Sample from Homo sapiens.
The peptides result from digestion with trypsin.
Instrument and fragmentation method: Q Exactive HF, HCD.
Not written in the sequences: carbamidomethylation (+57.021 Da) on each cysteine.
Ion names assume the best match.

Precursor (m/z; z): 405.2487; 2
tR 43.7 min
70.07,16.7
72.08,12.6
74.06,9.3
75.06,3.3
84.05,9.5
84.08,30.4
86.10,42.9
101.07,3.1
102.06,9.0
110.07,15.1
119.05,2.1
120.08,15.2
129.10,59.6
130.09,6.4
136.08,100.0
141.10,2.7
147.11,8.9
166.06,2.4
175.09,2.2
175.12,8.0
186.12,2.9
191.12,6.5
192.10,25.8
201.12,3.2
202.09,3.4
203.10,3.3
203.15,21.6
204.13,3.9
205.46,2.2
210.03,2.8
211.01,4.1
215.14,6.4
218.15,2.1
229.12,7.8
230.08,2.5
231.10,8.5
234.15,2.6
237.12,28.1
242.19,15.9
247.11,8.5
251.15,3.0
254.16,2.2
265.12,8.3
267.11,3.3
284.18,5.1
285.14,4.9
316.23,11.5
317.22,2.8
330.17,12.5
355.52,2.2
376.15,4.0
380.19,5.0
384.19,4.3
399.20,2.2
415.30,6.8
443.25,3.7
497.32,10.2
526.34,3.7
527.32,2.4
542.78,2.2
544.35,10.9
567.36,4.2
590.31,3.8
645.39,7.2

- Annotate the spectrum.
  147.11 (y1), 204.13 (y2), 317.22 (y3), 567.36 (y5), 284.18 (y5^2+), 380.19 (b3), 129.10 (y1-H2O), 130.09 (y1-NH3), 186.12 (y2-H2O), 215.14 (a2), 84.05 (E-H2O immonium), 84.08 (K-NH3 immonium), 86.10 (L/I immonium), 102.06 (E immonium), 110.07 (H immonium)

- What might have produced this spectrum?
  IEHLIGK [secure]